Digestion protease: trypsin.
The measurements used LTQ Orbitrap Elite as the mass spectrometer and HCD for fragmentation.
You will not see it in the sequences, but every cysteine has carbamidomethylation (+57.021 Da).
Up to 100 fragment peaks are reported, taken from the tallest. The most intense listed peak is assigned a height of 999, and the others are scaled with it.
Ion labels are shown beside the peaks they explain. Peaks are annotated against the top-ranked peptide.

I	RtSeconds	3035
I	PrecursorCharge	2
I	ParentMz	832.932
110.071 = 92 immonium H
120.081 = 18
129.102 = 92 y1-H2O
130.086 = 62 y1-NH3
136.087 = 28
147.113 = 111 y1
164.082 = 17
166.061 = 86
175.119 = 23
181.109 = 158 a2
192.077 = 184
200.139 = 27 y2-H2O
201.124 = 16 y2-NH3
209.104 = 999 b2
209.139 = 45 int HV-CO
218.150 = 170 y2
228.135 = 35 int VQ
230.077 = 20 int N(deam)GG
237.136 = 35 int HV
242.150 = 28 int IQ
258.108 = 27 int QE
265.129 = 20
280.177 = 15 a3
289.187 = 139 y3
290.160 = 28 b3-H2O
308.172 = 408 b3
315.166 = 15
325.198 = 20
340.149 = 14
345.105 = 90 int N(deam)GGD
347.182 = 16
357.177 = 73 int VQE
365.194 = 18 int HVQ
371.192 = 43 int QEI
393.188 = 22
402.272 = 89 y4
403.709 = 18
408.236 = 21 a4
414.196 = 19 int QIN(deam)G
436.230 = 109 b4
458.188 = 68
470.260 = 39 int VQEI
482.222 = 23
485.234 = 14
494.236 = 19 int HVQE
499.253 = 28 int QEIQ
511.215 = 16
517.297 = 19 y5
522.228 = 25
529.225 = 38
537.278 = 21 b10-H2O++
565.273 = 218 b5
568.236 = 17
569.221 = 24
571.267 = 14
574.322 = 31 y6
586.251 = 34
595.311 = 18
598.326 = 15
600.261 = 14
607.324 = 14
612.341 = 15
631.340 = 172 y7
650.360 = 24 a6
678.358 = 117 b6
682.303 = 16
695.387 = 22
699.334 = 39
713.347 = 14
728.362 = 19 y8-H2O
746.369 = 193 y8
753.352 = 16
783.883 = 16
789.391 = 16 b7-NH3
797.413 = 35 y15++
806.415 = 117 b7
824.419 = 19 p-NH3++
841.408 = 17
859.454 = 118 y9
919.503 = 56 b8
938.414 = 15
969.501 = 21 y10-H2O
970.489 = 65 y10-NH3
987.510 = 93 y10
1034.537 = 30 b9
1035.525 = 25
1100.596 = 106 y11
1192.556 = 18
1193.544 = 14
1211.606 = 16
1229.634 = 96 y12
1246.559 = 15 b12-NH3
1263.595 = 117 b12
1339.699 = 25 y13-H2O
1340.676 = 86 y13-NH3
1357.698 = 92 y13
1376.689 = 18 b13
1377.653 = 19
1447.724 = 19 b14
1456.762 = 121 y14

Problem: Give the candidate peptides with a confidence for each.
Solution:
1) AHVQEIQIN(deam)GGDIAAK	secure

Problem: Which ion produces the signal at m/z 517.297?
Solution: Identity of m/z 517.297: y5 - the last 5 residues (DIAAK), charge 1+.

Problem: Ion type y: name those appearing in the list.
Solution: y1, y2, y3, y4, y5, y6, y7, y8, y9, y10, y11, y12, y13, y14 and y15.

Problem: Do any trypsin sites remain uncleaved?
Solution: There are none.

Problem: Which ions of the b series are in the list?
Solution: b2, b3, b4, b5, b6, b7, b8, b9, b12, b13 and b14.